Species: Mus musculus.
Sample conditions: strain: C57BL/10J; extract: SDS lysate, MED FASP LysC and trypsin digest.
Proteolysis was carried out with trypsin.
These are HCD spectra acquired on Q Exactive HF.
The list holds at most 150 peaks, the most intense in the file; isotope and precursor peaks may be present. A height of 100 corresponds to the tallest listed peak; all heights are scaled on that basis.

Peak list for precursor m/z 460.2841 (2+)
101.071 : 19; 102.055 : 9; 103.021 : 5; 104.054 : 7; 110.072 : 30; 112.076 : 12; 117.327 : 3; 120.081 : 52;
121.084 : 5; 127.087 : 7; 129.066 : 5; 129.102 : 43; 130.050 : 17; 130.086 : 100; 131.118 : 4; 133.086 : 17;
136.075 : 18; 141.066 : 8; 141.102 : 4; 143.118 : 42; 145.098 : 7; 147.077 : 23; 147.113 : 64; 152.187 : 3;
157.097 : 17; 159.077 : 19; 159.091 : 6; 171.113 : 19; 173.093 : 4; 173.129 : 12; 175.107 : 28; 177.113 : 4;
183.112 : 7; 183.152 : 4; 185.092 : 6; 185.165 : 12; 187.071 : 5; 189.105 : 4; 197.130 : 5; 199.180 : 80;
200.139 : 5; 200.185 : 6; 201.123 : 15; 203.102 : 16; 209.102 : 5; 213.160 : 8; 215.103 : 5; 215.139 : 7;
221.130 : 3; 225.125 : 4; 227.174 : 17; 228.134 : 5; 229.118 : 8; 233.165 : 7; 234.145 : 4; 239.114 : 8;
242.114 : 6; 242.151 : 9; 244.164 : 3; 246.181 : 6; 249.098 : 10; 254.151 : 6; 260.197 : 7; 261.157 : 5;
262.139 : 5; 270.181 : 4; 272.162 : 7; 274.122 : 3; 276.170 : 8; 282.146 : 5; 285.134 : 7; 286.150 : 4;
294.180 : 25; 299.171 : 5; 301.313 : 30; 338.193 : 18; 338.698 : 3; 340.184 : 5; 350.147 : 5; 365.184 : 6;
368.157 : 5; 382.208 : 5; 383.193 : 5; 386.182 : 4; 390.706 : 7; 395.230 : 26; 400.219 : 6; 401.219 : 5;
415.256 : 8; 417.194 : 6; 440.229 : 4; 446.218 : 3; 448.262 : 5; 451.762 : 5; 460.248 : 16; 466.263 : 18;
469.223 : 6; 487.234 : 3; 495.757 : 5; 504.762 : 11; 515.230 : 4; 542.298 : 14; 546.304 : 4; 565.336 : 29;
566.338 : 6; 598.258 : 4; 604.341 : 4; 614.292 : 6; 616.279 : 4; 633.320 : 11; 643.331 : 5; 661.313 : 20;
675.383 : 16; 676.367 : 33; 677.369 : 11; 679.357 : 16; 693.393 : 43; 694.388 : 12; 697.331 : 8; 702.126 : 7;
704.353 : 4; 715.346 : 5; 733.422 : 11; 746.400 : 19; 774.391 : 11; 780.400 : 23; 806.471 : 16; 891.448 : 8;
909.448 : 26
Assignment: LLQVATFK (prob. 0.99)
Chemical formula: C44H74N10O11; Calculated mass: 918.5539 Da; Error: -0.2 ppm; Explained intensity: 43%; Cleavage: one end was not made by the enzyme; Order not fixed by the main ion series: none
Explained peaks:
101.071	imm Q
120.081	imm F
121.084	imm F 13C
129.102	y1-H2O
130.086	y1-NH3
147.113	y1
199.180	a2
200.185	a2 13C
225.125	y4-NH3^2+
227.174	b2
254.151	internal VAT-H2O
272.162	internal VAT
276.170	y2-H2O
294.180	y2
299.171	internal QVA
338.193	y6-H2O^2+
338.698	y6-H2O^2+ 13C
395.230	y3
400.219	internal QVAT
448.262	y4-H2O
451.762	p-NH3^2+
466.263	y4
565.336	y5
566.338	y5 13C
675.383	y6-H2O
676.367	y6-NH3
677.369	y6-NH3 13C
693.393	y6
806.471	y7